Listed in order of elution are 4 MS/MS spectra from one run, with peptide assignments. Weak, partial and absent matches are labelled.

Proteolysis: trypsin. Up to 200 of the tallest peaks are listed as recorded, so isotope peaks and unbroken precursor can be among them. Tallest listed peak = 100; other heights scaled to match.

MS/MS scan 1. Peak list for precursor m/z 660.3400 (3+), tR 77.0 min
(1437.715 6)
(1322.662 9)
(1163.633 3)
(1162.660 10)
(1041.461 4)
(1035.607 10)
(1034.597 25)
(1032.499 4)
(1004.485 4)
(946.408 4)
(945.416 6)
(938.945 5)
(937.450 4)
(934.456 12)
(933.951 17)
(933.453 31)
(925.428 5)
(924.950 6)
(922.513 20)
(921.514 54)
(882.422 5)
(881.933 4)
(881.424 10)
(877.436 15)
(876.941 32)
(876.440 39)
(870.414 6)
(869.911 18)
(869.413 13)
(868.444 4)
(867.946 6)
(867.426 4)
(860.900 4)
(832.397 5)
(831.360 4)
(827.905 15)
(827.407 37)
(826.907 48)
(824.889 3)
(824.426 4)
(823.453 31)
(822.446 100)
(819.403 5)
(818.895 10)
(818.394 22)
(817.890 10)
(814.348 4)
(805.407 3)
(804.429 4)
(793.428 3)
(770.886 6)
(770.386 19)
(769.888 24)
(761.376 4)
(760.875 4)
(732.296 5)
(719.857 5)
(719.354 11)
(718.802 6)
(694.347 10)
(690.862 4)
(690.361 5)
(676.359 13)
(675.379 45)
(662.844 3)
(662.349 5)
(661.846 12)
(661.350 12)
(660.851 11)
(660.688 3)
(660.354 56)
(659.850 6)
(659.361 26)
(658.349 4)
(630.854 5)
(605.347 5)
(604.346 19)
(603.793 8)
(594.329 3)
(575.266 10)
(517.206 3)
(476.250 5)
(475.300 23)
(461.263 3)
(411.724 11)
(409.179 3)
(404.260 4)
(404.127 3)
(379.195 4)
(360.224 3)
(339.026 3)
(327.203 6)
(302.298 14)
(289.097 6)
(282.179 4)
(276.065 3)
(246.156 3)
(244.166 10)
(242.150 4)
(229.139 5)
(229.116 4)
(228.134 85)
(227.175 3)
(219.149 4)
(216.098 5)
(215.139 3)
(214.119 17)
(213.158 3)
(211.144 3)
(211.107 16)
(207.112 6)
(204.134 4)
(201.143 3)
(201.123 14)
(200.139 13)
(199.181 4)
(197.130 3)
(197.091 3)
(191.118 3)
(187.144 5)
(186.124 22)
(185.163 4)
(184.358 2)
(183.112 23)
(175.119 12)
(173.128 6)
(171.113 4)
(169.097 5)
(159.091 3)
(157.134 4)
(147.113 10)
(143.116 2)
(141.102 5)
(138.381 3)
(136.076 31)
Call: INVNTE[Methyl]C[Carbamidomethyl]QLAFAEATRK 0.80; something unlisted 0.20
Precursor neutral mass: 1977.998 Da
Fragment assignments:
* 147.113 = y1
* 404.260 = y3
* 475.300 = y4
* 604.346 = y5
* 675.379 = y6
* 822.446 = y7
* 411.724 = y7^2
* 1437.715 = y12
* 719.354 = y12^2
* 769.888 = y13^2
* 826.907 = y14^2
* 876.440 = y15^2
* 933.453 = y16^2
* 228.134 = b2
* 327.203 = b3
* 658.349 = y6-17
* 804.429 = y7-18
* 760.875 = y13-18^2
* 818.394 = y14-17^2
* 867.426 = y15-18^2
* 924.950 = y16-17^2
* 211.107 = b2-17
* 200.139 = a2
* 186.124 = internal-NV-28
* 214.119 = internal-NV
* 216.098 = internal-NT
* 242.150 = internal-QL
* 289.097 = internal-C[Carbamidomethyl]Q
* 201.143 = a2 isotope
* 229.139 = b2 isotope
* 605.347 = y5 isotope
* 719.857 = y12^2 isotope
* 761.376 = y13-18^2 isotope
* 770.386 = y13^2 isotope
* 770.886 = y13^2 2nd isotope
* 818.895 = y14-17^2 isotope
* 819.403 = y14-17^2 2nd isotope
* 823.453 = y7 isotope
* 827.407 = y14^2 isotope
* 827.905 = y14^2 2nd isotope
* 876.941 = y15^2 isotope
* 877.436 = y15^2 2nd isotope
* 933.951 = y16^2 isotope
* 934.456 = y16^2 2nd isotope

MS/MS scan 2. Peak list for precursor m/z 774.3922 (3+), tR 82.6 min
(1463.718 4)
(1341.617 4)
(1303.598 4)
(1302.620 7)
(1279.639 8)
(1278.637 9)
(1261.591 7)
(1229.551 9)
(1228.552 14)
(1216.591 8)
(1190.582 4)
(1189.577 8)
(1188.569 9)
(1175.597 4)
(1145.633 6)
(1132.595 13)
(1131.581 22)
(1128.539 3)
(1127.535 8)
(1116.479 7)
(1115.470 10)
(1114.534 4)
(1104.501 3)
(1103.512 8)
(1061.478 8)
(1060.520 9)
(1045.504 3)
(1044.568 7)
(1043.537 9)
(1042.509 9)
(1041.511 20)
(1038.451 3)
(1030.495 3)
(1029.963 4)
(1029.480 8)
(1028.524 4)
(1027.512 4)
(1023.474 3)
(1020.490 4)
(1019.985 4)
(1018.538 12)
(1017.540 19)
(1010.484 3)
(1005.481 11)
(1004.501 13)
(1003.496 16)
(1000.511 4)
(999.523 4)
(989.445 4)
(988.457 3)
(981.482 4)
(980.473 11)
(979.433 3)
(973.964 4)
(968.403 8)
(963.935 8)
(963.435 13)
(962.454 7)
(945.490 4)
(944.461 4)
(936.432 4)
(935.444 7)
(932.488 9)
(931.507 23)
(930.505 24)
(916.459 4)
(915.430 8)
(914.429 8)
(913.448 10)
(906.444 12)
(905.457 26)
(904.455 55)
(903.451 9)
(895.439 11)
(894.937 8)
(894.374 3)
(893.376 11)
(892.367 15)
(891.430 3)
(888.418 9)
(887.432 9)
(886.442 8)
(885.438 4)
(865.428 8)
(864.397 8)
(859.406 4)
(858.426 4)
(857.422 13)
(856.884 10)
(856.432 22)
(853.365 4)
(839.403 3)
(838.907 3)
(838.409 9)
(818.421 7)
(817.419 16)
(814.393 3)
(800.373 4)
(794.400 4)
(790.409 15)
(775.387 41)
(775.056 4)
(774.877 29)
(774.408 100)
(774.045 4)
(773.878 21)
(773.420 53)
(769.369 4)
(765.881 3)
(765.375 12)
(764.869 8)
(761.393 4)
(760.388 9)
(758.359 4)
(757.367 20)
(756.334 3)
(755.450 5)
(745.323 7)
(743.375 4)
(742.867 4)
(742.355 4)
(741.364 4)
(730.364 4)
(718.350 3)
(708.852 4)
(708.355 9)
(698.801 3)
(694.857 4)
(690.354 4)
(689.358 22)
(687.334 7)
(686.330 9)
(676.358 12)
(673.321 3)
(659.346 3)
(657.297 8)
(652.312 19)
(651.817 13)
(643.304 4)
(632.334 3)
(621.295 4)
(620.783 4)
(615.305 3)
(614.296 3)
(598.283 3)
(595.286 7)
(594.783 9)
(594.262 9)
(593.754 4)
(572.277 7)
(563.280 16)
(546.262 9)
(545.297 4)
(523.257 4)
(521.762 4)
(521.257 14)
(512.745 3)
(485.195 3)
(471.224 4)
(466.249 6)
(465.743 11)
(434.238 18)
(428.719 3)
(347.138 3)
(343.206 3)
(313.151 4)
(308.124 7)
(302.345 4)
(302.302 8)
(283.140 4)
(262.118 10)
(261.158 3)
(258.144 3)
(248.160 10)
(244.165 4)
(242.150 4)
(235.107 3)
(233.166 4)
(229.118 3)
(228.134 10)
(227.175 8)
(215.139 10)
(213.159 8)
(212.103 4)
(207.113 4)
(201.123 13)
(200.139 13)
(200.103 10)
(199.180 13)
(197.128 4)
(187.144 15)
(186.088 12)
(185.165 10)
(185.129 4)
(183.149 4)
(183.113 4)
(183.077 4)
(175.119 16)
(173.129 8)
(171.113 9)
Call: AKEGHYAVGQFNINNLEWTK isolated at M+2 0.99
PTMs: none
Precursor neutral mass: 2320.155 Da (M+2 peak)
Fragment assignments:
* 248.160 = y2
* 434.238 = y3
* 563.280 = y4
* 676.358 = y5
* 790.409 = y6
* 904.455 = y7
* 1017.540 = y8
* 1131.581 = y9
* 1278.637 = y10
* 1463.718 = y12
* 817.419 = y14^2
* 1060.520 = y18^2
* 200.139 = b2
* 523.257 = b5
* 686.330 = b6
* 757.367 = b7
* 856.432 = b8
* 428.719 = b8^2
* 913.448 = b9
* 1041.511 = b10
* 521.257 = b10^2
* 1188.569 = b11
* 594.783 = b11^2
* 1302.620 = b12
* 651.817 = b12^2
* 708.355 = b13^2
* 765.375 = b14^2
* 546.262 = y4-17
* 659.346 = y5-17
* 886.442 = y7-18
* 887.432 = y7-17
* 999.523 = y8-18
* 1000.511 = y8-17
* 1114.534 = y9-17
* 694.857 = y11-18^2
* 183.113 = b2-17
* 838.409 = b8-18
* 895.439 = b9-18
* 512.745 = b10-17^2
* 643.304 = b12-17^2
* 1027.512 = b18-18^2
* 171.113 = internal-AV
* 186.088 = internal-GQ
* 207.113 = internal-YA-28
* 228.134 = internal-NI
* 235.107 = internal-YA
* 258.144 = internal-KE
* 262.118 = internal-FN
* 521.762 = b10^2 isotope
* 595.286 = b11^2 isotope
* 687.334 = b6 isotope
* 708.852 = b13^2 isotope
* 765.881 = b14^2 isotope
* 905.457 = y7 isotope
* 1018.538 = y8 isotope
* 1042.509 = b10 isotope
* 1189.577 = b11 isotope
* 1190.582 = b11 2nd isotope
* 1279.639 = y10 isotope

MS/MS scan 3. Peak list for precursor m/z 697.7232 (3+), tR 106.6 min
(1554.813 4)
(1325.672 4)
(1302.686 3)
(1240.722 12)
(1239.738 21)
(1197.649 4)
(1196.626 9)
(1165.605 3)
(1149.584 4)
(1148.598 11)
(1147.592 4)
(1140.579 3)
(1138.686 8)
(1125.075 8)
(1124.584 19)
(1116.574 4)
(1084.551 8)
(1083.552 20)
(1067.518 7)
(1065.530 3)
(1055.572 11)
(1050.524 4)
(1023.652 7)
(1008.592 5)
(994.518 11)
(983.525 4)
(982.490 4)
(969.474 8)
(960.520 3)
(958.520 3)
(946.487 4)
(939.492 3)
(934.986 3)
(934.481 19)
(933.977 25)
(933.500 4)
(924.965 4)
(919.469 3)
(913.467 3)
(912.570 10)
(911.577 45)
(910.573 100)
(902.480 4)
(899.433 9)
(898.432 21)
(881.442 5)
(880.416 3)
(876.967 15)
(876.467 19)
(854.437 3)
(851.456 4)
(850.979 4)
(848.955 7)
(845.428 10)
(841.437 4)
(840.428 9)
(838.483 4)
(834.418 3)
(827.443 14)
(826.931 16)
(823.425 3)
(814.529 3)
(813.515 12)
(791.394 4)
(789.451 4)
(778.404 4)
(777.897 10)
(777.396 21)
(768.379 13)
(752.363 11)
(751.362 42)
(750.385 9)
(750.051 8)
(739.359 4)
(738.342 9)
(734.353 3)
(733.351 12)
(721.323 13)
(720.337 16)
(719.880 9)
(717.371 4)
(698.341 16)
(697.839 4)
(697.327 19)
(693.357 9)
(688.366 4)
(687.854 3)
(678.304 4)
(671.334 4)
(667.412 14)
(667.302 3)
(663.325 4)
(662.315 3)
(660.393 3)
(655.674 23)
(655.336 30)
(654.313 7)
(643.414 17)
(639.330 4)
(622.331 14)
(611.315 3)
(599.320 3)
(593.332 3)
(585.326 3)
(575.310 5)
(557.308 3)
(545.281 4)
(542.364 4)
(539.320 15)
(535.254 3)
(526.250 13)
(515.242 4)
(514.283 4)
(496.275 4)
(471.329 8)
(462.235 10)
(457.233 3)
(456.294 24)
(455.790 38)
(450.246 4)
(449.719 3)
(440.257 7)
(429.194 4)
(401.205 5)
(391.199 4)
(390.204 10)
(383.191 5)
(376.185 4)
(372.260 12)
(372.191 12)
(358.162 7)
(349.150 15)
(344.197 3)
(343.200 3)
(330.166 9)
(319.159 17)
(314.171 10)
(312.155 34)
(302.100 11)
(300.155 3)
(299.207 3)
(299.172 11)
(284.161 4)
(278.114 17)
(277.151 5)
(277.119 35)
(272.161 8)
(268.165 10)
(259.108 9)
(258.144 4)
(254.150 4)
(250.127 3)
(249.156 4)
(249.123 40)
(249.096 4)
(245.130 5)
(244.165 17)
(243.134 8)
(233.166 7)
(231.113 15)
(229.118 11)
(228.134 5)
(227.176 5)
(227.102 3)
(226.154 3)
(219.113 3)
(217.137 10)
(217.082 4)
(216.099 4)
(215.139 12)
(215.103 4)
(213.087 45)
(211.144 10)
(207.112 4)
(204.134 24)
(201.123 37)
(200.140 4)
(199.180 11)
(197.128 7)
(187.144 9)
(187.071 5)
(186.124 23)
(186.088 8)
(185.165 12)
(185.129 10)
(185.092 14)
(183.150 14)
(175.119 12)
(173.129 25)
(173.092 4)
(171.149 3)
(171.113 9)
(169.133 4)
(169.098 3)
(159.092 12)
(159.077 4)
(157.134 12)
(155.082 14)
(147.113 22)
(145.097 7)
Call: EFIYNALTDIPGITAVKPK isolated at M+1 0.99
PTMs: none
Precursor neutral mass: 2090.148 Da (M+1 peak)
Fragment assignments:
* 147.113 = y1
* 244.165 = y2
* 372.260 = y3
* 471.329 = y4
* 542.364 = y5
* 643.414 = y6
* 813.515 = y8
* 910.573 = y9
* 455.790 = y9^2
* 1023.652 = y10
* 1138.686 = y11
* 1239.738 = y12
* 850.979 = y16^2
* 277.119 = b2
* 390.204 = b3
* 667.302 = b5
* 738.342 = b6
* 1067.518 = b9
* 226.154 = y2-18
* 259.108 = b2-18
* 372.191 = b3-18
* 535.254 = b4-18
* 720.337 = b6-18
* 721.323 = b6-17
* 249.123 = a2
* 254.150 = internal-GIT-18
* 268.165 = internal-IPG
* 272.161 = internal-GIT
* 299.172 = internal-NAL
* 299.207 = internal-AVK
* 312.155 = internal-LTD-18
* 330.166 = internal-LTD
* 343.200 = internal-GITA
* 349.150 = internal-YNA
* 383.191 = internal-DIPG
* 391.199 = internal-IYN
* 401.205 = internal-ALTD
* 462.235 = internal-IYNA
* 539.320 = internal-PGITAV
* 250.127 = a2 isotope
* 456.294 = y9^2 isotope
* 911.577 = y9 isotope

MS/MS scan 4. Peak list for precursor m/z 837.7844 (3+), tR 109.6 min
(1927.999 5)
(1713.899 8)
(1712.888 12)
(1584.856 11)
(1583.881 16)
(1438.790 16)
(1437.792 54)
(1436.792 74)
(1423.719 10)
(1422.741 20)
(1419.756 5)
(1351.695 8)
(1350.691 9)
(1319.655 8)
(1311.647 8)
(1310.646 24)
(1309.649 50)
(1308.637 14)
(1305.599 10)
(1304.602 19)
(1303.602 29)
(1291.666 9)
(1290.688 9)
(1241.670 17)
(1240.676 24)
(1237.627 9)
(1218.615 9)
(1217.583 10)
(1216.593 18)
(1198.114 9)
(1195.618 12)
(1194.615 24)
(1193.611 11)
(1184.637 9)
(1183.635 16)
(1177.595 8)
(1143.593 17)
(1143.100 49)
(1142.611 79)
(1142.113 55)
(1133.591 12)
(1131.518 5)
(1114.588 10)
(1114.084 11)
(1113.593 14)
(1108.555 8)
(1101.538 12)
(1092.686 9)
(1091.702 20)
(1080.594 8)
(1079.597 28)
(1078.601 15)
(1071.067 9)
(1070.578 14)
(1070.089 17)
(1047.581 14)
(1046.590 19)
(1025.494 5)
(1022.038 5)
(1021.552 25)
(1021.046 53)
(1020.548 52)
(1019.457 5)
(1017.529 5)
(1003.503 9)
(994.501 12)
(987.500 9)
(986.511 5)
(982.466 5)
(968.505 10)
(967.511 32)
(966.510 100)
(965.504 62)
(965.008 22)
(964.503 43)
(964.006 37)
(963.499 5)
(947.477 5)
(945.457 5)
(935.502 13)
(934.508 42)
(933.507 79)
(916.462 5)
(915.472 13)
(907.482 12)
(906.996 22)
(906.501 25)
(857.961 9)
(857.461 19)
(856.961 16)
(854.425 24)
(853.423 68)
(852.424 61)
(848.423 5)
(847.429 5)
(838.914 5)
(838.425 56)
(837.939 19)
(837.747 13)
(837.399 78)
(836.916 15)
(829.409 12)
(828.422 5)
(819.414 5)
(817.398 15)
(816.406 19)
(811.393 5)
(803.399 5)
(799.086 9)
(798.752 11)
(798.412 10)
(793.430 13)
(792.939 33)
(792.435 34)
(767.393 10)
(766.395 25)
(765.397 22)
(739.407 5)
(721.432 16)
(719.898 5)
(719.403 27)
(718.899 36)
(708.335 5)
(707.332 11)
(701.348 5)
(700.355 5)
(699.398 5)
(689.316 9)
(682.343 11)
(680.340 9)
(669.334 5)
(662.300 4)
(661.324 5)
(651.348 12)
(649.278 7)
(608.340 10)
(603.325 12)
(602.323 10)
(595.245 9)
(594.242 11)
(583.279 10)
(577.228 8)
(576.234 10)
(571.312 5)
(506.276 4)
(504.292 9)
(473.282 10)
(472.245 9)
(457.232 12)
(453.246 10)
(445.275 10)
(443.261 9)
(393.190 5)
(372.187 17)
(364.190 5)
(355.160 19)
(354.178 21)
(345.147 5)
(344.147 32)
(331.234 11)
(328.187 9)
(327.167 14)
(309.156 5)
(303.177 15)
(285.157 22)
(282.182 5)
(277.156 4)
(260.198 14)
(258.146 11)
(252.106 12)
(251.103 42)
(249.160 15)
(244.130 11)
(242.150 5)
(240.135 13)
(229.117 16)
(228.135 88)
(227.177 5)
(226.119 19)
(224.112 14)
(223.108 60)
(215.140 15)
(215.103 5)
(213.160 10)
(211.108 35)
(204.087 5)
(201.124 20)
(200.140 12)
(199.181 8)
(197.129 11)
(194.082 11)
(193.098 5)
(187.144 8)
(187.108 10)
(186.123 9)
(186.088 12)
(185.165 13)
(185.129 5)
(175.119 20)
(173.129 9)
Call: VQGSVIDVEFPVGHLPDIYNALK isolated at M+1 0.99
PTMs: none
Precursor neutral mass: 2510.331 Da (M+1 peak)
Fragment assignments:
* 260.198 = y2
* 331.234 = y3
* 445.275 = y4
* 608.340 = y5
* 721.432 = y6
* 933.507 = y8
* 1046.590 = y9
* 1183.635 = y10
* 1240.676 = y11
* 1436.792 = y13
* 718.899 = y13^2
* 1583.881 = y14
* 792.435 = y14^2
* 1712.888 = y15
* 856.961 = y15^2
* 906.501 = y16^2
* 964.006 = y17^2
* 1020.548 = y18^2
* 1070.089 = y19^2
* 1113.593 = y20^2
* 1142.113 = y21^2
* 228.135 = b2
* 285.157 = b3
* 372.187 = b4
* 819.414 = y7-17
* 916.462 = y8-17
* 1419.756 = y13-17
* 1133.591 = y21-17^2
* 211.108 = b2-17
* 354.178 = b4-18
* 355.160 = b4-17
* 453.246 = b5-18
* 682.343 = b7-17
* 200.140 = a2
* 226.119 = internal-GSV-18
* 244.130 = internal-GSV
* 328.187 = internal-VID
* 344.147 = internal-DVE
* 457.232 = internal-IDVE
* 504.292 = internal-PVGHL
* 345.147 = internal-DVE isotope
* 719.403 = y13^2 isotope
* 792.939 = y14^2 isotope
* 857.461 = y15^2 isotope
* 857.961 = y15^2 2nd isotope
* 906.996 = y16^2 isotope
* 934.508 = y8 isotope
* 964.503 = y17^2 isotope
* 965.008 = y17^2 2nd isotope
* 1021.046 = y18^2 isotope
* 1021.552 = y18^2 2nd isotope
* 1142.611 = y21^2 isotope
* 1184.637 = y10 isotope
* 1241.670 = y11 isotope
* 1437.792 = y13 isotope
* 1438.790 = y13 2nd isotope
* 1713.899 = y15 isotope